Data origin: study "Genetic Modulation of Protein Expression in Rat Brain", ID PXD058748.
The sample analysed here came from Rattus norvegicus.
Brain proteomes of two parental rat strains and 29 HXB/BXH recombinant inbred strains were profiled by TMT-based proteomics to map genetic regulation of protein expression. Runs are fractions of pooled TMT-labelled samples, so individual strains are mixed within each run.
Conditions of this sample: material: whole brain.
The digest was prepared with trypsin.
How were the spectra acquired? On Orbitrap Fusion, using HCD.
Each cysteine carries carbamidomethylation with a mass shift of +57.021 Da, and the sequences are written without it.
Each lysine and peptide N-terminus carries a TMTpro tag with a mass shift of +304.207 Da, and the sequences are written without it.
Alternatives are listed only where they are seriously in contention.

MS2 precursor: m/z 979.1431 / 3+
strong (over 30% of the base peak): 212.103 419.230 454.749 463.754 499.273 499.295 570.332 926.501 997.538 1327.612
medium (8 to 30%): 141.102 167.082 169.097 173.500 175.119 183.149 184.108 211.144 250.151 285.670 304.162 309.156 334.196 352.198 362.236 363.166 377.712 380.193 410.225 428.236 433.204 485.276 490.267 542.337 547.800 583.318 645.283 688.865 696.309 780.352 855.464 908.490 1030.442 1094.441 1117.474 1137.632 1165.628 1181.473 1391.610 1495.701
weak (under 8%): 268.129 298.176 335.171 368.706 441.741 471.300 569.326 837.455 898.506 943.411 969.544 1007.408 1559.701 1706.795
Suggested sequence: GHAPSTAAPAPNPAPLSSSM(ox)QPDEER
Confidence: almost certain, 99%
PTMs: oxidation on M20 | Error: -0.9 ppm | Share of listed intensity explained: 90% | Cleavages seen: 19 of 25 | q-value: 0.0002 | Source protein: Transmembrane protein 163 (Tmem163, A9CMA6) | Residues: 24-49 | Protein's organism: Rattus norvegicus
Peaks accounted for: y1 = 175.119, y2 = 304.162, y3 = 433.204, y5 = 645.283, y8 = 1007.408, y9 = 1094.441, y10 = 1181.473, y12 = 1391.610, y12^2 = 696.309, y14 = 1559.701, y14^2 = 780.352, b1 = 362.236, b2 = 499.295, b2^2 = 250.151, b3 = 570.332, b3^2 = 285.670, b4^2 = 334.196, b5^2 = 377.712, b6 = 855.464, b6^2 = 428.236, b7 = 926.501, b7^2 = 463.754, b8 = 997.538, b8^2 = 499.273, b9^2 = 547.800, b10 = 1165.628, b10^2 = 583.318, b12^2 = 688.865, y8-CH4SO = 943.411, y9-CH4SO = 1030.442, y10-CH4SO = 1117.474, y12-CH4SO = 1327.612, y14-CH4SO = 1495.701, y16-CH4SO = 1706.795, b5-H2O^2 = 368.706, b6-H2O = 837.455, b6-H2O^2 = 419.230, b7-H2O = 908.490, b7-H2O^2 = 454.749, b8-H2O^2 = 490.267, a2 = 471.300, a3 = 542.337, a7 = 898.506, a8 = 969.544, a10 = 1137.632, internal AP-CO = 141.102, internal AP = 169.097, internal PL-CO = 183.149, internal PN-CO = 184.108, internal PL = 211.144, internal PN = 212.103, internal PLS = 298.176, internal PNP = 309.156, internal PAPN = 380.193